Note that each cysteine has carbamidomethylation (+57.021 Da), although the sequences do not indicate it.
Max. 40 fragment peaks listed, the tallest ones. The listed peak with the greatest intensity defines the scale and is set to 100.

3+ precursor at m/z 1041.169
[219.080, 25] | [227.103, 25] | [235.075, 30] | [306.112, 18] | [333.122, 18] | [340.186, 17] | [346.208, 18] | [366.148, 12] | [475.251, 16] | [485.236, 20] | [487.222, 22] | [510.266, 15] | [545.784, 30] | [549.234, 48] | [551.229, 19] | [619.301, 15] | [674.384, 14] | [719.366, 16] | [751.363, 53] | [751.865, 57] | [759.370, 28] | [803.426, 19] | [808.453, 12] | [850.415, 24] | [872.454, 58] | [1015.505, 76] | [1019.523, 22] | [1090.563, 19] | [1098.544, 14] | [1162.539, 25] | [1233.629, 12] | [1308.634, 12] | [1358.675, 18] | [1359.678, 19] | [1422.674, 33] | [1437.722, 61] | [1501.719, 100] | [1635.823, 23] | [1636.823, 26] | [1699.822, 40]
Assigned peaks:
| m/z | ion |
|---|---|
| 346.208 | y4 |
| 475.251 | y5 +E |
| 674.384 | y7 +AK |
| 803.426 | y8 +E |
| 1015.505 | y10 +PD |
| 1162.539 | y11 +M[Oxidation] |
| 1501.719 | y14 +PEI |
| 751.363 | y14 2+ |
| 1699.822 | y16 +PT |
| 850.415 | y16 2+ |
| 219.080 | b2 +SM |
| 619.301 | b11 2+ |
| 1308.634 | b12 +A |
| 1422.674 | b13 +N |
| 1098.544 | y11-CH4SO |
| 1437.722 | y14-CH4SO |
| 719.366 | y14-CH4SO 2+ |
| 1635.823 | y16-CH4SO |
| 227.103 | internal PE |
| 235.075 | internal AM[Dioxidation] |
| 306.112 | internal AM[Dioxidation]A |
| 340.186 | internal PEI |
| 487.222 | internal PEIM[Oxidation] |
| 751.865 | y14 2+ 13C |
| 1636.823 | y16-CH4SO 13C |
Candidate: SMAKDPIIFAM[Dioxidation]ANPTPEIM[Oxidation]PDEAKEAGAK, probability 35%
Precursor neutral mass: 3120.485 Da

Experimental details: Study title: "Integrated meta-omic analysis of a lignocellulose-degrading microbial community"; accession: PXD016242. Sample conditions: organism: SEM1b microbial consortium (Ruminiclostridium thermocellum, Coprothermobacter proteolyticus, Methanothermobacter thermautotrophicus and others); material: cells from culture; medium: spruce cellulose medium; time: 23 h. Digestion was done with trypsin. The instrument in this experiment was Q Exactive; ions were fragmented by HCD.